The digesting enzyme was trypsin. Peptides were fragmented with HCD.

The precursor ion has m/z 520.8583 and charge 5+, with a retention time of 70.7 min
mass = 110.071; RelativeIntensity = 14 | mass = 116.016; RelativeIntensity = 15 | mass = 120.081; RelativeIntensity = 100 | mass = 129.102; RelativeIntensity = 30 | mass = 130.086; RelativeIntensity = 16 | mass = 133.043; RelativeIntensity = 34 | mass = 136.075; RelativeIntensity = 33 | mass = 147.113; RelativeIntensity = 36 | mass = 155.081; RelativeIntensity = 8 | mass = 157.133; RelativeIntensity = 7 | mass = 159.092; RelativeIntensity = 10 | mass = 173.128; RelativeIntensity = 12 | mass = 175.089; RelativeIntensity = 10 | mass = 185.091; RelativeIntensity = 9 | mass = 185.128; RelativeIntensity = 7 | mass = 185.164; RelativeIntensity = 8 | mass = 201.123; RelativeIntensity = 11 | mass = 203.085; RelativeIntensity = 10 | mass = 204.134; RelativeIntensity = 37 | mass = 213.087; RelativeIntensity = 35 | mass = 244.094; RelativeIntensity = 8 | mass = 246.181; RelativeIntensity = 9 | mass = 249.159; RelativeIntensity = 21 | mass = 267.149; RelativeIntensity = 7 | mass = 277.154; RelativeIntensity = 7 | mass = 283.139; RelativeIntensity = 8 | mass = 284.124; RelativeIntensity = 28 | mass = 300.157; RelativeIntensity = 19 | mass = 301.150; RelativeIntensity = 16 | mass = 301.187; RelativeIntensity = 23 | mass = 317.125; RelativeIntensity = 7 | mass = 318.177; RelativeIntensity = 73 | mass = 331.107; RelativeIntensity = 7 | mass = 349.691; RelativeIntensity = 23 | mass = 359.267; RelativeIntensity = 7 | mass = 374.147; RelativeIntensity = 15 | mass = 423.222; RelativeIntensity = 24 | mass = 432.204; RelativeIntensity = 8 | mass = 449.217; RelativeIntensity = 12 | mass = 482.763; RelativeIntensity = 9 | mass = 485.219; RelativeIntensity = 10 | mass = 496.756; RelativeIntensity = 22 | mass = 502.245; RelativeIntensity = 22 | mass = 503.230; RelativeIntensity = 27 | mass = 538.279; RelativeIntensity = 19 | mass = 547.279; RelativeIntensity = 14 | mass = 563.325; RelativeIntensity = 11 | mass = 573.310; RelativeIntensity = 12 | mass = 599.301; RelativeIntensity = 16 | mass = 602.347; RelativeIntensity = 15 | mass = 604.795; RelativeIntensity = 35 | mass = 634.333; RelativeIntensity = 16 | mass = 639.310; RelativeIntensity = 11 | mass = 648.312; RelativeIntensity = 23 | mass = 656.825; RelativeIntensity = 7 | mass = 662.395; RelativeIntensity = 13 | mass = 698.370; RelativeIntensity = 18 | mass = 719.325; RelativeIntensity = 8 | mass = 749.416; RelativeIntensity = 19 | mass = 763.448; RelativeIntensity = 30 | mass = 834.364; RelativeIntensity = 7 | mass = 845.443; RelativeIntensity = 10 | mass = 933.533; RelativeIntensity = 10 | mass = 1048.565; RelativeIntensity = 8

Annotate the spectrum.
m/z 147.113: y1
m/z 246.181: y2
m/z 359.267: y3
m/z 602.347: y5
m/z 749.416: y6
m/z 933.533: y8
m/z 1048.565: y9
m/z 573.310: y10++
m/z 599.301: b5
m/z 300.157: b5++
m/z 698.370: b6
m/z 349.691: b6++
m/z 845.443: b7
m/z 423.222: b7++
m/z 496.756: b8++
m/z 547.279: b9++
m/z 604.795: b10++
m/z 648.312: b11++
m/z 834.364: b14++
m/z 129.102: y1-H2O
m/z 130.086: y1-NH3
m/z 538.279: b9-H2O++
m/z 639.310: b11-H2O++
m/z 719.325: b12-H2O++
m/z 157.133: int. AL-CO
m/z 185.091: int. PD-CO
m/z 185.128: int. AL
m/z 213.087: int. PD
m/z 244.094: int. NE
m/z 284.124: int. PDA
m/z 110.071: Imm-H
m/z 120.081: Imm-F
m/z 133.043: Imm-C(cam)
m/z 136.075: Imm-Y

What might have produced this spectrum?
#1 YRAAHVFFTDSC[Carbamidomethyl]PDALFNELVK (99%)